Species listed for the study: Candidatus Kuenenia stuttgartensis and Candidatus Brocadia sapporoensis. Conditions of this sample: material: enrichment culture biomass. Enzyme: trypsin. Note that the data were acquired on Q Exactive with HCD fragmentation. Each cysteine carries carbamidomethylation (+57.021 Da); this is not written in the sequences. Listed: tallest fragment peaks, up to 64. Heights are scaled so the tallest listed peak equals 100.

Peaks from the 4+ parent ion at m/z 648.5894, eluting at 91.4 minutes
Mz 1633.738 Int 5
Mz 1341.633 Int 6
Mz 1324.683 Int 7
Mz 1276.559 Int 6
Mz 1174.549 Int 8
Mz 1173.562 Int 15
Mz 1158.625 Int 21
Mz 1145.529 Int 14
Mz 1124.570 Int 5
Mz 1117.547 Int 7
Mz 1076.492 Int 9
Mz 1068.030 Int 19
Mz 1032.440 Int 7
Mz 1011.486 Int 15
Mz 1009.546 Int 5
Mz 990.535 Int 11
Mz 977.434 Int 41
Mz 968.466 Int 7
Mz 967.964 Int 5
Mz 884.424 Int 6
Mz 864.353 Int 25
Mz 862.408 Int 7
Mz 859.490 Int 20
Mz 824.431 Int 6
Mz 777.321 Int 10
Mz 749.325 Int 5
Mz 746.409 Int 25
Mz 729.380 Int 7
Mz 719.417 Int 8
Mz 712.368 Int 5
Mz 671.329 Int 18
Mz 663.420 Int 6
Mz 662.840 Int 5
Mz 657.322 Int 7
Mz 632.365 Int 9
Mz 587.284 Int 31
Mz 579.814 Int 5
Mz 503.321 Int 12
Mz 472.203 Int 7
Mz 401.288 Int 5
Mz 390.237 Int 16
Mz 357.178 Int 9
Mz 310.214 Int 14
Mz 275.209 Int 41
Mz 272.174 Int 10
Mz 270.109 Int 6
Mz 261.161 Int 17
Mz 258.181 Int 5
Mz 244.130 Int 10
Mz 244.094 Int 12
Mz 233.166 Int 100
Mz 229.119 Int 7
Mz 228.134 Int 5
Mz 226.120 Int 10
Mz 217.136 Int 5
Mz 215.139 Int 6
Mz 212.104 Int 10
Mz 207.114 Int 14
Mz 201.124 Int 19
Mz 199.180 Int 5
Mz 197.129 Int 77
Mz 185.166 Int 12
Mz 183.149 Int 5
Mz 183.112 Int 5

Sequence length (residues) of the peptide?
It has 23 residues.

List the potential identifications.
FIPVLSGAFRDDDPAMLNEIDKK
Confidence in the match: 99%

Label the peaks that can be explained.
233.166 a2, 258.181 y2-NH3, 261.161 b2, 275.209 y2, 310.214 int(IPV), 357.178 int(LNE), 390.237 y3, 472.203 int(NEID), 503.321 y4, 579.814 y10++, 632.365 y5, 729.380 y6-NH3, 746.409 y6, 859.490 y7, 967.964 y17++, 968.466 y17++ M+1, 990.535 y8, 1011.486 y18++, 1068.030 y19++, 1158.625 y10

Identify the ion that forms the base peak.
m/z 233.166 corresponds to a2, i.e. the first 2 residues (FI), charge 1+, minus CO.

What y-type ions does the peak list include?
y2, y3, y4, y5, y6, y7, y8, y10, y17, y18 and y19.

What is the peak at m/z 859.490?
Ion: y7. m/z: 859.490. Corresponds to the last 7 residues (LNEIDKK), charge 1+.

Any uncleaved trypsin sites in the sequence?
Yes; the enzyme missed 2, after R10 and K22.